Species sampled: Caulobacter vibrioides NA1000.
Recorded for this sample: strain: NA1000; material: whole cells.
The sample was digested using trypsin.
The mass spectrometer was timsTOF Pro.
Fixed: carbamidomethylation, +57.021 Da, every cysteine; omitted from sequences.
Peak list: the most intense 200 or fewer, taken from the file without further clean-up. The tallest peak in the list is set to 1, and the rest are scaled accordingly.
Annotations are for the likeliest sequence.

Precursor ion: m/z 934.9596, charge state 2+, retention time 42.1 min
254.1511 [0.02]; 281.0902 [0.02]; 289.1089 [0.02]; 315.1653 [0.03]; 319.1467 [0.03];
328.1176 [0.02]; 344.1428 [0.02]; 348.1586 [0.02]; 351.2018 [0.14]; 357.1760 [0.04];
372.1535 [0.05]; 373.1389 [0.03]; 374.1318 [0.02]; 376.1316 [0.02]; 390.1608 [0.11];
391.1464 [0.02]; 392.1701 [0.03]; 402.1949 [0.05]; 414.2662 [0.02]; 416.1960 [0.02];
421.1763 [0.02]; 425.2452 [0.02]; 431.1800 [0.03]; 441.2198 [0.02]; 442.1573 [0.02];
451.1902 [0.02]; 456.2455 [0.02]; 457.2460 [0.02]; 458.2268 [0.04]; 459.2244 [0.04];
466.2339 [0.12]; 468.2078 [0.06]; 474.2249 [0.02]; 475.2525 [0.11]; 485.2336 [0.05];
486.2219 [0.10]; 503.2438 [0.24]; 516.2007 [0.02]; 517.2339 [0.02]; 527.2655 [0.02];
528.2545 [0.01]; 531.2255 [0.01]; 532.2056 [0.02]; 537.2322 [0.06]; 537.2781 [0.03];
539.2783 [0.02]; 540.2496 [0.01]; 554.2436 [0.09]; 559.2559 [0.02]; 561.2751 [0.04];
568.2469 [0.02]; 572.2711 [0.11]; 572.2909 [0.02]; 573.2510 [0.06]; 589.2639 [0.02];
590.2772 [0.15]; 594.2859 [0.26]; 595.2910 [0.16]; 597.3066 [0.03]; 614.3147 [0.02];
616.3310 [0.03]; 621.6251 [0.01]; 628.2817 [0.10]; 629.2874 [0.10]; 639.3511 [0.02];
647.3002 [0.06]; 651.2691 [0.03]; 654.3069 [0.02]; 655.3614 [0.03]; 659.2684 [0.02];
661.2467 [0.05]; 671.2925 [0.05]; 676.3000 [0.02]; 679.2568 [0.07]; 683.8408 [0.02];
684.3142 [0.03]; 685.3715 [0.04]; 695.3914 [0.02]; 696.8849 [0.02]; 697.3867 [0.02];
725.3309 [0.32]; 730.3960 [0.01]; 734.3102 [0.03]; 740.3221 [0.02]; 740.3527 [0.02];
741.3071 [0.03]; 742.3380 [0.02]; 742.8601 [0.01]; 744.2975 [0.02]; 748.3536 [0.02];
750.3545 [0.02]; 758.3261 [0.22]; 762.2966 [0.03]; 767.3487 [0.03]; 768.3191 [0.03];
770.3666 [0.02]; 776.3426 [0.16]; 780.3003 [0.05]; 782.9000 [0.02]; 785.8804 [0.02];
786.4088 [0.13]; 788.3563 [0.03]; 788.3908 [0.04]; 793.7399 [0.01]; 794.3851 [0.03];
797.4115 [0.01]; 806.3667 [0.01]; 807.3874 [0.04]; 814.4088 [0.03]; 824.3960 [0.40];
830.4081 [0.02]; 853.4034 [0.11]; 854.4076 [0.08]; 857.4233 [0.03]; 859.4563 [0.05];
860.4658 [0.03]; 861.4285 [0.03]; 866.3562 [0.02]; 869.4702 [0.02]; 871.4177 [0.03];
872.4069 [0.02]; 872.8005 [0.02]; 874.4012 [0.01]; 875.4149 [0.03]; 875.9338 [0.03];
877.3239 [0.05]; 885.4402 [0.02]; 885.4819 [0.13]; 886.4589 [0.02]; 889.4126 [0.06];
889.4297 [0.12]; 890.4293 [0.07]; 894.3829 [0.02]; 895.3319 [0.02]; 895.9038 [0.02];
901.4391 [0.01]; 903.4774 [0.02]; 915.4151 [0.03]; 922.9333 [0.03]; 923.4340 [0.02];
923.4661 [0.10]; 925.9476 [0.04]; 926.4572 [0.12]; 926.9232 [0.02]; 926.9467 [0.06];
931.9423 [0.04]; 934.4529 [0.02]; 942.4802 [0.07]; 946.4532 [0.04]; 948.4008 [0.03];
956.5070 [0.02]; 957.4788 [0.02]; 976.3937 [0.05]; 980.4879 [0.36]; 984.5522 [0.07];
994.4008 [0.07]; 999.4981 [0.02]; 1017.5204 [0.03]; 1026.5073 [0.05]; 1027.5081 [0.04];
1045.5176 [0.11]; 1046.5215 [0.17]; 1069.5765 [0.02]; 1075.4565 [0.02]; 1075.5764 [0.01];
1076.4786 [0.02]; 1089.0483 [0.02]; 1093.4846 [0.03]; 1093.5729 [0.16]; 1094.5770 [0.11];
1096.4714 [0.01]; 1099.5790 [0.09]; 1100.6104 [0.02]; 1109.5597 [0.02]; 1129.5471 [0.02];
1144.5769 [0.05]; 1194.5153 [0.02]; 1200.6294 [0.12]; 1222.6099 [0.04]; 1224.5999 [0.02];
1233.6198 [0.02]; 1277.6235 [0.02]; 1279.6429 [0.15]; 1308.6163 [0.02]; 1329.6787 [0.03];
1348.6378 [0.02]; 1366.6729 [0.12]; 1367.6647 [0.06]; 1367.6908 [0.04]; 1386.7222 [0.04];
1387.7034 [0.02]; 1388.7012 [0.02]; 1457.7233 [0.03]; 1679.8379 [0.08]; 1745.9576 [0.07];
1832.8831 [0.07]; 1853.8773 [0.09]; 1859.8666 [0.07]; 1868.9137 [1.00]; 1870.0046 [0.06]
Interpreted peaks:
y3 +FGK: 351.2018
y4 +D: 466.2339
y6 +GA: 594.2859
y7 +M: 725.3309
y8 +V: 824.3960
y9 +V: 923.4661
y10 +G: 980.4879
y11 +L: 1093.5729
y12 +E: 1222.6099
y13 +G: 1279.6429
y14 +S: 1366.6729
y14^2: 683.8408
y16^2 +NL: 797.4115
b4: 390.1608
b5 +L: 503.2438
b6 +S: 590.2772
b7 +G: 647.3002
b8 +E: 776.3426
b9 +L: 889.4297
b10 +G: 946.4532
b11 +V: 1045.5176
b12 +V: 1144.5769
y11-H2O: 1075.5764
y14-H2O: 1348.6378
y16-H2O^2: 788.3908
y18-H2O^2: 875.4149
y18-NH3^2: 875.9338
b4-H2O: 372.1535
b4-NH3: 373.1389
b5-H2O: 485.2336
b5-NH3: 486.2219
b6-H2O: 572.2711
b6-NH3: 573.2510
b8-H2O: 758.3261
b9-H2O: 871.4177
b9-NH3: 872.4069
a5: 475.2525
a9: 861.4285
a11: 1017.5204
p-H2O^2: 925.9476
p-NH3^2: 926.4572
p: 1868.9137
int(SNL): 315.1653
int(GELG): 357.1760
y6 iso1: 595.2910
b9 iso1: 890.4293
y11 iso1: 1094.5770
y14 iso1: 1367.6647
Putative IDs:
* TSSNLSGELGVVMGADFGK (almost certain, 99%)
Elemental formula: C79H129N21O29S
Precursor error: +3.2 ppm
Share of listed intensity explained: 53%
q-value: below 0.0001
From protein: Autotransporter protein (CCNA_00290, A0A0H3C5K7)
Neutral mass: 1867.905 Da
Order taken from the database: T1-S3, G14-A15, F17-K19